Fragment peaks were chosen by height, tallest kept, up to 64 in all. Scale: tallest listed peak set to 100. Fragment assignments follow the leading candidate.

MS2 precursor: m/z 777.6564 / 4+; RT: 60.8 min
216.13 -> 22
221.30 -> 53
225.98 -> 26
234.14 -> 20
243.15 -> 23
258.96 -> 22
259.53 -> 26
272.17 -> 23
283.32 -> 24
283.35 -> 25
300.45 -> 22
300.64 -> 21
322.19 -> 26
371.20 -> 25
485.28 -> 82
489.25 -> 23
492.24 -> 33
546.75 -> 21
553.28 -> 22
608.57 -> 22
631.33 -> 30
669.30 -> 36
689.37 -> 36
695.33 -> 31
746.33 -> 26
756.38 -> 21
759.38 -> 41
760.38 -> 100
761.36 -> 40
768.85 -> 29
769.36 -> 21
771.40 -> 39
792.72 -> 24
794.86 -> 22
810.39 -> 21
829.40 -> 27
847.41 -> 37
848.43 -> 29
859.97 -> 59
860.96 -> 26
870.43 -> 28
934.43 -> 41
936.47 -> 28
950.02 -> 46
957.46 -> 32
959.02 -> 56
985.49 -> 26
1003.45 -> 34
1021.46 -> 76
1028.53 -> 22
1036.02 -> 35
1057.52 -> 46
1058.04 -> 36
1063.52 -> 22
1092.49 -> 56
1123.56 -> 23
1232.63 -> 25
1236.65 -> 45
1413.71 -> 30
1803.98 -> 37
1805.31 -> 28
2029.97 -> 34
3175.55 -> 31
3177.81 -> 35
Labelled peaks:
y2 +SK 234.14
y3 +H 371.20
y5 +M(+15.99)L 631.33
y7 +TD 847.41
y8 +S 934.43
y9 +S 1021.46
y10 +A 1092.49
y10^2 546.75
y13^2 +PTV 695.33
y18^2 936.47
b10 1123.56
b11 +L 1236.65
b16^2 859.97
b18^2 +PT 959.02
y2-H2O 216.13
y8-CH4SO 870.43
y9-CH4SO 957.46
y9-H2O 1003.45
b10-H2O^2 553.28
b18-H2O^2 950.02
Peptide candidates:
- QDDRPPLTSLLSKPAVPTVASSTDM(+15.99)LHSK 90%
Modifications: oxidation on M25
Calculated monoisotopic mass: 3106.5969 Da
Precursor mass error: -0.1 ppm
Explained intensity: 34%
Organism: Homo sapiens
Residues the ladder does not order: Q1-L10, S12-V16, P17-T18, T23-D24, M25-L26, S28-K29

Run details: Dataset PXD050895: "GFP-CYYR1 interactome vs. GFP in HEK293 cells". Organism of origin: Homo sapiens. The study asks which proteins interact with the previously uncharacterised protein CYYR1. HEK293 cells were transfected with GFP-CYYR1 or GFP alone, and lysates were purified on GFP-Trap resin and compared by label-free quantitative proteomics, with five biological replicates per condition. GFP-Trap pull-down from transfected HEK293 lysates, on-bead trypsin/LysC digestion, C18 StageTip desalting; nanoLC (50 cm C18, 91 min gradient) on Q Exactive HF-X, data-dependent top-20 HCD, label-free quantification. Recorded for this sample: strain: HEK293; material: cell lysate; extract: GFP-Trap affinity pull-down. The digestion used trypsin. Fragmentation was carried out by HCD, with Q Exactive HF-X as the instrument.